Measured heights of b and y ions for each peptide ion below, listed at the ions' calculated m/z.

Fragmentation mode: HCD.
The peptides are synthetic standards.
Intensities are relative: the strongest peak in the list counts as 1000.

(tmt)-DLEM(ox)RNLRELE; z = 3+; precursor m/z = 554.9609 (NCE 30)
148.060:200 y1, 261.145:67 y2, 345.197:317 b1, 445.734:50 b5^2+, 458.281:133 b2, 465.262:83 y7^2+
502.755:33 b6^2+, 538.779:767 y8^2+, 546.288:100 y4, 587.324:1000 b3, 659.372:67 y5, 659.843:133 y10^2+
773.415:83 y6

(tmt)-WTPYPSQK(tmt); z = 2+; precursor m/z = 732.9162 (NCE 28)
344.713:40 y4^2+, 376.276:170 y1, 416.250:630 b1, 426.245:30 y5^2+, 474.771:30 y6^2+, 504.334:60 y2
517.297:1000 b2, 525.295:140 y7^2+, 591.366:40 y3, 688.419:700 y4, 777.413:250 b4, 851.482:80 y5
948.535:900 y6, 961.498:20 b6, 1049.583:320 y7, 1089.557:30 b7

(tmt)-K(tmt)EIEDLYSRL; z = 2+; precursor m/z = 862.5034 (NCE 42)
288.203:40 y2, 375.235:60 y3, 537.316:1000 b5^2+, 538.298:500 y4, 587.428:170 b1, 593.858:200 b6^2+
651.382:610 y5, 675.389:60 b7^2+, 716.471:170 b2, 718.906:40 b8^2+, 766.409:120 y6, 796.956:50 b9^2+
829.555:60 b3, 895.452:60 y7, 958.597:70 b4, 1008.536:70 y8, 1073.624:360 b5, 1137.579:40 y9
1186.708:40 b6

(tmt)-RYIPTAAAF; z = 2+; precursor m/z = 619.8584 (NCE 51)
166.086:1000 y1, 237.123:160 y2, 380.239:400 b4^2+, 386.271:680 b1, 430.763:380 b5^2+, 466.282:70 b6^2+
549.335:330 b2, 662.419:260 b3, 759.471:40 b4, 860.519:200 b5, 931.556:50 b6

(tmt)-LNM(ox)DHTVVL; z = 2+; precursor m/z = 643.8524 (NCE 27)
231.170:50 y2, 428.713:160 b5^2+, 431.286:10 y4, 479.237:730 b6^2+, 528.771:970 b7^2+, 568.345:10 y5
578.305:1000 b8^2+, 719.360:40 b4, 856.418:40 b5, 957.466:20 b6

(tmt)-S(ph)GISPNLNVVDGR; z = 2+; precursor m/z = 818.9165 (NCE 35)
175.119:190 y1, 232.140:1000 y2, 347.167:70 y3, 397.169:100 b1, 446.236:50 y4, 454.190:30 b2
545.304:30 y5, 567.274:70 b3, 654.306:40 b4, 659.347:60 y6, 772.431:50 y7, 865.402:30 b6
886.474:20 y8, 978.486:20 b7, 983.527:200 y9, 1070.559:130 y10, 1092.529:20 b8, 1183.643:30 y11
1240.664:90 y12

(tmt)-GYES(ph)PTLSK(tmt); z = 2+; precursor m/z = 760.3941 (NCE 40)
287.192:770 b1, 376.276:760 y1, 450.255:740 b2, 463.308:910 y2, 576.392:430 y3, 579.298:790 b3
677.440:150 y4, 774.492:1000 y5, 941.491:40 y6

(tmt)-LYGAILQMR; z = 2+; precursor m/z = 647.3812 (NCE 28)
175.119:630 y1, 306.159:80 y2, 343.254:1000 b1, 506.318:300 b2, 563.339:110 b3, 634.376:300 b4
660.386:110 y5, 747.460:480 b5, 788.445:360 y7, 860.544:280 b6, 951.508:740 y8, 988.603:260 b7
1119.643:140 b8

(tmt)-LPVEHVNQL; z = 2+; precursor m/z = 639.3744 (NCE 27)
260.160:100 y2, 343.254:200 b1, 374.203:250 y3, 403.242:520 b5^2+, 452.776:300 b6^2+, 473.272:60 y4
509.798:640 b7^2+, 539.375:70 b3, 573.827:1000 b8^2+, 610.331:80 y5, 668.418:260 b4, 739.373:30 y6
805.477:240 b5, 904.545:290 b6, 935.495:80 y8, 1018.588:60 b7

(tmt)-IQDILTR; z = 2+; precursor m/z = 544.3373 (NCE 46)
175.119:450 y1, 276.167:80 y2, 343.254:170 b1, 389.251:50 y3, 471.313:130 b2, 502.335:360 y4
586.340:1000 b3, 617.362:40 y5, 699.424:160 b4, 745.420:50 y6, 812.508:40 b5

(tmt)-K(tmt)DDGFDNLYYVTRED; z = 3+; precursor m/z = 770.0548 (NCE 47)
134.045:60 y1, 263.087:30 y2, 294.218:80 b1^2+, 351.731:490 b2^2+, 409.245:1000 b3^2+, 419.188:130 y3
437.755:200 b4^2+, 473.219:10 y7^2+, 511.290:120 b5^2+, 568.803:920 b6^2+, 587.428:70 b1, 619.305:130 y5
625.825:680 b7^2+, 682.367:70 b8^2+, 702.455:40 b2, 782.368:120 y6, 817.482:80 b3, 874.503:20 b4
945.431:100 y7, 1058.515:40 y8, 1136.599:50 b6, 1172.558:60 y9, 1250.642:40 b7, 1491.675:20 y12

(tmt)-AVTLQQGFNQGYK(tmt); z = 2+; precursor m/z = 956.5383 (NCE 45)
301.207:1000 b1, 376.276:230 y1, 400.276:590 b2, 501.323:570 b3, 539.339:70 y2, 596.361:150 y3
614.407:170 b4, 724.419:30 y4, 742.466:110 b5, 838.462:20 y5, 870.525:30 b6, 927.546:30 b7
1042.552:20 y7

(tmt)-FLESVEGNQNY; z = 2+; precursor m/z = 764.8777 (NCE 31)
182.081:160 y1, 296.124:110 y2, 377.239:120 b1, 490.323:140 b2, 619.365:410 b3, 706.397:780 b4
805.466:860 b5, 934.508:1000 b6, 991.530:490 b7, 1105.573:450 b8, 1233.631:250 b9

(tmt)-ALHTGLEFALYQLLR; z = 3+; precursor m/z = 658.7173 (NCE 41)
175.119:340 y1, 276.179:550 b3^2+, 288.203:80 y2, 301.207:340 b1, 326.703:400 b4^2+, 346.708:290 y5^2+
355.213:1000 b5^2+, 401.287:110 y3, 403.250:30 y6^2+, 411.755:310 b6^2+, 414.291:970 b2, 476.277:580 b7^2+
529.346:170 y4, 549.811:180 b8^2+, 551.350:350 b3, 576.824:20 y9^2+, 585.329:90 b9^2+, 641.871:10 b10^2+
652.398:60 b4, 692.409:400 y5, 709.419:150 b5, 805.493:310 y6, 822.503:50 b6, 876.530:330 y7
951.546:40 b7, 1023.599:290 y8, 1152.641:140 y9, 1265.725:20 y10, 1322.747:40 y11, 1423.794:20 y12